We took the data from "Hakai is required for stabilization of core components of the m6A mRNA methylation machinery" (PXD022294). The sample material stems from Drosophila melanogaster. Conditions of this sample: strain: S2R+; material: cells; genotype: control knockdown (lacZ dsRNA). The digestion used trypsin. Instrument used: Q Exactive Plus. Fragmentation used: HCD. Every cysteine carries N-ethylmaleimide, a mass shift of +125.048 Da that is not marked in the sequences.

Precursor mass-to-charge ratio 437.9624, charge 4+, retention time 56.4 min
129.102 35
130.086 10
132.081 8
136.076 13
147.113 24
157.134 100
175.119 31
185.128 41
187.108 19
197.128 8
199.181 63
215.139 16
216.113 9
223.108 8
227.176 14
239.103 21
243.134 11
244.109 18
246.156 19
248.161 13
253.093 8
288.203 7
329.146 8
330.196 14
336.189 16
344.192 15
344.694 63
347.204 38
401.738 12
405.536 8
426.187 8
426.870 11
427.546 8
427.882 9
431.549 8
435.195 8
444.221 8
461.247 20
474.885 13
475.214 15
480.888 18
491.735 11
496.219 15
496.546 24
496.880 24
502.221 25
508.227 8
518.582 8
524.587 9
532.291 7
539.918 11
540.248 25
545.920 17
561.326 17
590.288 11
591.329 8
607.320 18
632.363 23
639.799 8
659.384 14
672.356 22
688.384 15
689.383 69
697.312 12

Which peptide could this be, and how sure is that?
LIEDHKEFM[Oxidation]ENTAR
Confidence in the match: firm

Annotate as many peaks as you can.
199.181 a2, 347.204 y3, 175.119 y1, 461.247 y4, 246.156 y2, 545.920 y13+++, 227.176 b2, 697.312 y11++, 426.870 y10+++, 590.288 y5, 508.227 y12+++, 444.221 y4-NH3, 639.799 y10++

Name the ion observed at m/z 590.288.
It is y5 at m/z 590.288: the last 5 residues (ENTAR), charge 1+.

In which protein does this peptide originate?
Short stop, isoform H (shot, A1Z9J3), residues 8225 to 8238.

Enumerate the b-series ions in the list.
b2.